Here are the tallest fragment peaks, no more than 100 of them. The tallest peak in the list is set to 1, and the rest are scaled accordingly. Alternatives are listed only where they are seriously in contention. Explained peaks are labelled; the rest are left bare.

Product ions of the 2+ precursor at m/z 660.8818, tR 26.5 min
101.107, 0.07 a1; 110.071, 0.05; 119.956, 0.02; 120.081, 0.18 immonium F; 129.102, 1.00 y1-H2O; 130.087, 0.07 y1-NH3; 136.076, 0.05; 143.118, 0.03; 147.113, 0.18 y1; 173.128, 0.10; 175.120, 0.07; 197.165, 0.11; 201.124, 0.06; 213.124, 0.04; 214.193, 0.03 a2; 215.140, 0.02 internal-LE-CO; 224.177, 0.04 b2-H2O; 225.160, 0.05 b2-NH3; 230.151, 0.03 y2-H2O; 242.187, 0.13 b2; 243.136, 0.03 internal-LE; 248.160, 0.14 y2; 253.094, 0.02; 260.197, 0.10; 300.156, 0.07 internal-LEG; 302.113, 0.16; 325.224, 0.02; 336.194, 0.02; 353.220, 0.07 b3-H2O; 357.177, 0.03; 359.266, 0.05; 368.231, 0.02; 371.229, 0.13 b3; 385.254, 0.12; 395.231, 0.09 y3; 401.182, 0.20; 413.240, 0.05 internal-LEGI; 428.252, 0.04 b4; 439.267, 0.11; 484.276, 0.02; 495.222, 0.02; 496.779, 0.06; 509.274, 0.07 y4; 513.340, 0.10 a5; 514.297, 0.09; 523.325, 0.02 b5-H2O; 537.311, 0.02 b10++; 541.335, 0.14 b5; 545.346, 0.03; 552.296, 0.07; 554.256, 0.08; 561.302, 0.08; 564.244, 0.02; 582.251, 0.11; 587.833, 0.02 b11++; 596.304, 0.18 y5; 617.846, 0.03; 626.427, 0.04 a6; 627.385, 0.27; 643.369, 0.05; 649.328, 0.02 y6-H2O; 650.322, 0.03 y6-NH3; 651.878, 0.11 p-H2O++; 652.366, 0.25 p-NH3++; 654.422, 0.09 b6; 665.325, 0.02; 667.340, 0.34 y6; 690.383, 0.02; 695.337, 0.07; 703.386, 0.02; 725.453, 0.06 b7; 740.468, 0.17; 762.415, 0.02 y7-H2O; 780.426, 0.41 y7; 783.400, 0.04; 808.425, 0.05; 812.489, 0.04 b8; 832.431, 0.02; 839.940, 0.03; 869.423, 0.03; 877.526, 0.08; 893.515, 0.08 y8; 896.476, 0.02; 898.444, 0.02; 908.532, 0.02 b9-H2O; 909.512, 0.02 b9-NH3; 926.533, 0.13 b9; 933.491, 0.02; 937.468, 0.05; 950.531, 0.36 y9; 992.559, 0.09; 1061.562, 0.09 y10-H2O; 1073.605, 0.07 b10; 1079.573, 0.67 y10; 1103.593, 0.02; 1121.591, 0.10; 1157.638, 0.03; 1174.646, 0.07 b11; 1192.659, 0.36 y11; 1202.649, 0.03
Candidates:
* KLEGIIASNFTK, high
Cleavages seen: 11 of 11 | From protein: Ribonuclease HII (Celly_0673, F0RBA5) | Species: Cellulophaga lytica | Neutral mass: 1319.749 Da

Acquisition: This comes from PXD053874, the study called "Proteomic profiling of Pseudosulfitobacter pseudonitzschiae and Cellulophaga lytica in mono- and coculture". The study's record names Cellulophaga lytica and Pseudosulfitobacter pseudonitzschiae. Sample details: material: cells from agar colonies; medium: RMAR agar (1.2% agar). Protein cleavage by trypsin. Instrument and fragmentation method: Orbitrap Exploris 480, HCD.